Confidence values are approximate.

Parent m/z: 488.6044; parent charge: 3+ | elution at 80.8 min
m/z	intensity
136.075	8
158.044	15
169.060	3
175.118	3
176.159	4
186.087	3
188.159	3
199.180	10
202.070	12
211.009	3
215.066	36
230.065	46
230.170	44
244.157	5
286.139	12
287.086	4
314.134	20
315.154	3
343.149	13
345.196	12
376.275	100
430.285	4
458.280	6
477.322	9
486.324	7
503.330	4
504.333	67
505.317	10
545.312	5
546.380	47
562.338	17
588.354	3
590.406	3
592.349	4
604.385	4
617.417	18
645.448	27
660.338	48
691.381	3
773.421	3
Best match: (+229.16)-DISDIEGEK(+229.16)
Confidence in the match: 0.99
Close rivals: none
Mods: a TMT 6/10/11-plex tag on the N-terminus and a TMT 6/10/11-plex tag on K9 | Elemental formula: C57[13C]8H108N12[15N]2O23 | Calculated monoisotopic mass: 1462.7921 Da | Mass error: -0.5 ppm | Bonds covered: 8 of 8 | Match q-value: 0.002 | Species: Homo sapiens
Marked peaks: 230.17 whole tag, 244.16 y2-18^2+, 345.20 b1, 376.28 y1, 430.29 a2, 458.28 b2, 505.32 y2, 545.31 b3, 562.34 y3, 660.34 b4, 691.38 y4, 773.42 b5

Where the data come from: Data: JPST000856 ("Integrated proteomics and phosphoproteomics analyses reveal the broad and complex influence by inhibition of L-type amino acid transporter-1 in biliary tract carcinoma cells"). Sampled organism(s): Homo sapiens. Cells treated with JPH203 for 1 day; proteins digested, TMT-labelled, phosphopeptides enriched by immobilized metal affinity chromatography (IMAC) or whole proteome analysed; fractionated; LC-MS/MS on Q Exactive with MS2-based TMT quantitation. The sample: strain: KKU-213; material: biliary tract cancer cells; extract: whole proteome. Peptides were produced with trypsin as the protease. MS used: Q Exactive.